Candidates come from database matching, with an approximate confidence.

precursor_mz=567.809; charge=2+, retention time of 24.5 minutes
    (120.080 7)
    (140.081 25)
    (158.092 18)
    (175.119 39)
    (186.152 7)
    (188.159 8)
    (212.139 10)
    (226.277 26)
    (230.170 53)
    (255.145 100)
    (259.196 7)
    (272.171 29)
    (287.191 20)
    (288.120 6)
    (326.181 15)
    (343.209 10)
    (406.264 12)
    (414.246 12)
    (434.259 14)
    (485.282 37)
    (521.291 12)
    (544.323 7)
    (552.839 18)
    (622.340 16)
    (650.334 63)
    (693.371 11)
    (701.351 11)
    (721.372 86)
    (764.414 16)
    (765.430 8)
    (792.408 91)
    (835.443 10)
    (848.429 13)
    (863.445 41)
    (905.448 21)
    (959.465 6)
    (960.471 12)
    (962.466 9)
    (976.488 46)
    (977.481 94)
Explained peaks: 120.080 -> imm(F), 158.092 -> y1-NH3, 175.119 -> y1, 230.170 -> intact tag, 255.145 -> y2-NH3, 259.196 -> a1, 272.171 -> y2, 287.191 -> b1, 288.120 -> int. SEA, 326.181 -> y3-NH3, 343.209 -> y3, 406.264 -> a2, 414.246 -> y4, 434.259 -> b2, 485.282 -> y5, 521.291 -> b3, 622.340 -> a4, 650.334 -> b4, 693.371 -> a5, 701.351 -> y7, 721.372 -> b5, 764.414 -> a6, 792.408 -> b6, 848.429 -> y8, 863.445 -> b7
Best match: (+229.16)-GFSEAAAPR [99%]
Mods: a TMT 6/10/11-plex tag on the N-terminus; Theoretical neutral mass: 1133.6032 Da; Backbone bonds with an ion: 8 of 8; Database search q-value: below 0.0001; Source protein: Condensin-2 complex subunit G2 (NCAPG2, Q86XI2); Location: 812-820; Protein's organism: Homo sapiens; Stretches of unproven order: none

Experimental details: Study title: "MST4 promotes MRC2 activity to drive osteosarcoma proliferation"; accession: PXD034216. The sample was taken from Homo sapiens. The sample: strain: SaOS-2; material: osteosarcoma cells; tmt mix: MST4 overexpression and empty vector control, three replicates each. Protease for the digest: trypsin. For these measurements the instrument was Orbitrap Fusion and fragmentation was done by HCD.